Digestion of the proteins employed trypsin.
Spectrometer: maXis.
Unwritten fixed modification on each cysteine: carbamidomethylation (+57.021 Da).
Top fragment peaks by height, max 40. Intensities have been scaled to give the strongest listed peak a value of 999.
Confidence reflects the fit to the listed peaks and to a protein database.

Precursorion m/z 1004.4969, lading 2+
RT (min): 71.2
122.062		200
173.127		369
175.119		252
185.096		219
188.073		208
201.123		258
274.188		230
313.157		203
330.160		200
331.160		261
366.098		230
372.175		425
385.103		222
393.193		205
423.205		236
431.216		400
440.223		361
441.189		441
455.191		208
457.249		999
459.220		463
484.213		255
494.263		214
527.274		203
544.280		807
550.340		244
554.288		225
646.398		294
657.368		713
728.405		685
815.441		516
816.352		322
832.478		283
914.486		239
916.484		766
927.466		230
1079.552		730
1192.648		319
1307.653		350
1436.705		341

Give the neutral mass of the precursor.
Neutral mass: 2006.979 Da; formula: (m/z − 1.00728) × 2.

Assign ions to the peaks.
y1+ +R = 175.119 | y5+ = 457.249 | y6+ +S = 544.280 | y7+ +L = 657.368 | y8+ +A = 728.405 | y9+ +S = 815.441 | y10+ +T = 916.484 | y11+ +Y = 1079.552 | y12+ +L = 1192.648 | y13+ +D = 1307.653 | y14+ +E = 1436.705 | b2+ +SL = 201.123 | b3+ +E = 330.160 | b7+ = 816.352 | y5-NH3+ = 440.223 | b5-H2O+ = 554.288 | a2+ = 173.127 | LEE internal = 372.175

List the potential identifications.
#1 SLEELEDLYTSALSPGGAR (secure)

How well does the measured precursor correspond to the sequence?
Referenced to the computed m/z of 1004.4971, the error is -0.2 ppm.

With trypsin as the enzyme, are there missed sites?
Count: 0.